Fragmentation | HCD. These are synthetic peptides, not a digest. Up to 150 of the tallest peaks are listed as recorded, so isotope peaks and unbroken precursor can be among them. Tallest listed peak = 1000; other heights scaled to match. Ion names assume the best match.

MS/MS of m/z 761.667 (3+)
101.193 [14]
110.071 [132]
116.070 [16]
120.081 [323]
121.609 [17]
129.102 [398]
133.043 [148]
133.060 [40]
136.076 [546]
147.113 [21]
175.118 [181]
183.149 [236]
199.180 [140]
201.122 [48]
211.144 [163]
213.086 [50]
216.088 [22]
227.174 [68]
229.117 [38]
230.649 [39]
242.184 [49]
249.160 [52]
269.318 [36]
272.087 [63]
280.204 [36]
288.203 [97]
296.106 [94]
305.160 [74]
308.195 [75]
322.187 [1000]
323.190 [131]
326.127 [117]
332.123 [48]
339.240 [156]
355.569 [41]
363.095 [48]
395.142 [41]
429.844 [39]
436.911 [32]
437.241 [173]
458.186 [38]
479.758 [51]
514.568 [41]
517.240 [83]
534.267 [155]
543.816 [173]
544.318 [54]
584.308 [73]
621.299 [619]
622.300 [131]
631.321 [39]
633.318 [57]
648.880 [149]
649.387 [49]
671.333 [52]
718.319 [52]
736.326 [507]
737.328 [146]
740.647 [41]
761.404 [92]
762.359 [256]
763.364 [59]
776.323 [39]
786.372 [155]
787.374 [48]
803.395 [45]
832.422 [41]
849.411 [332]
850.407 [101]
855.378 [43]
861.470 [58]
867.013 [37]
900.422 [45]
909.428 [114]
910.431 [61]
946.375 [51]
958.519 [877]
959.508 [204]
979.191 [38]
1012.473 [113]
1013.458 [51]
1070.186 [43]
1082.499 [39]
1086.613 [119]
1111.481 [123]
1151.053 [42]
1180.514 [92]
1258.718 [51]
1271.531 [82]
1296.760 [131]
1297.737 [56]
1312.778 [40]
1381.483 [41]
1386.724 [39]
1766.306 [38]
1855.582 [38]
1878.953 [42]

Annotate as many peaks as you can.
y1 +R 175.118
y2 +F 322.187
y4 +PD 534.267
y5 +S 621.299
y6 +D 736.326
y7 +L 849.411
y8 +Y 1012.473
b3 +MGH 326.127
b6 +PPL 633.318
b8 +EF 909.428
b10 +SD 1111.481
y2-NH3 305.160
y4-NH3 517.240
y6-H2O 718.319
internal PL-CO 183.149
internal LD-CO 201.122
internal PL 211.144
internal PD 213.086
internal LD 229.117
internal PPL 308.195
internal SDC[Carbamidomethyl] 363.095
internal PPLE 437.241
internal PPLEF 584.308
Imm-H 110.071
Imm-F 120.081
Imm-C(cam) 133.043
Imm-Y 136.076
y2 iso1 323.190
y5 iso1 622.300
y6 iso1 737.328
y7 iso1 850.407
b8 iso1 910.431

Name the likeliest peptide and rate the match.
MGHPPLEFSDC[Carbamidomethyl]YLDSPDFR
Confidence in the match: confident

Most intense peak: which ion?
Ion y2 is the peak at m/z 322.187: the last 2 residues (FR), charge 1+.